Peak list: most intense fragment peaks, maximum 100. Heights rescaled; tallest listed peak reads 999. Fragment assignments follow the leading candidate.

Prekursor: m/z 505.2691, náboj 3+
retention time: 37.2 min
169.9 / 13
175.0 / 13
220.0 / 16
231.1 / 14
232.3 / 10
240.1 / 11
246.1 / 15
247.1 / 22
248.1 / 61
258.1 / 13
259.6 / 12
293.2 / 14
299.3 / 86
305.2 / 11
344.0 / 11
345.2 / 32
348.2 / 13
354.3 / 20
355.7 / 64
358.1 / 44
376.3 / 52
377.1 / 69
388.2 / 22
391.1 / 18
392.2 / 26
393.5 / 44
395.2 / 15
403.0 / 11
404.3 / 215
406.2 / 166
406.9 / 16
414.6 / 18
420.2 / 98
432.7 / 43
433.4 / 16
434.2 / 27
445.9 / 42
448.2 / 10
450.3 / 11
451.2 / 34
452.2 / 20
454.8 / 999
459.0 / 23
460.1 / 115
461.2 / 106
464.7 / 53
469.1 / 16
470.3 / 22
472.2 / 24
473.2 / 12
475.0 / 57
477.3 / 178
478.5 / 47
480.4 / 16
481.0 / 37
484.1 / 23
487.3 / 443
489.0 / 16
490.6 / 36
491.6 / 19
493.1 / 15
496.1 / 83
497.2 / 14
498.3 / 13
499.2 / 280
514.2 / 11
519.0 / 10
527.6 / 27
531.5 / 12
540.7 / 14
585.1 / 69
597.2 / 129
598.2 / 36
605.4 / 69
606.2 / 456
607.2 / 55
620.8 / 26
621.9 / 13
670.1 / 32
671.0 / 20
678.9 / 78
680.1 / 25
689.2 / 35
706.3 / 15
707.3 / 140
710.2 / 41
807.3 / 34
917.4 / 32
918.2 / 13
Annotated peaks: 299.3 = y5++; 345.2 = y3; 355.7 = y6++; 404.3 = y7++; 406.2 = a1; 434.2 = b1; 454.8 = y8++; 460.1 = y4; 499.2 = precursor-H2O+++; 597.2 = y5; 598.2 = y5 iso1; 606.2 = b3; 607.2 = b3 iso1; 620.8 = b9++; 707.3 = b4; 710.2 = y6; 807.3 = y7; 917.4 = b6; 918.2 = b6 iso1
Candidate: (tmtpro)-EGDTPLHDAVR (confident, 99%)
Modifications: a TMTpro tag on the N-terminus
Formula: C58[13C]7H105N17[15N]2O22
Theoretical neutral mass: 1512.7857 Da
Precursor error: -0.2 ppm
Intensity explained: 53%
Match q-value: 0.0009
Neutral mass: 1512.785 Da
Order taken from the database: G2-D3, V10-R11

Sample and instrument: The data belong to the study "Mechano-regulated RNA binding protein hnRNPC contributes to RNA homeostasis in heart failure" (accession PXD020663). This sample is of Homo sapiens origin. Protease used: trypsin. The spectra come from Orbitrap Fusion Lumos, and fragmentation was by CID. Expect fragment mass errors of up to 0.5 m/z.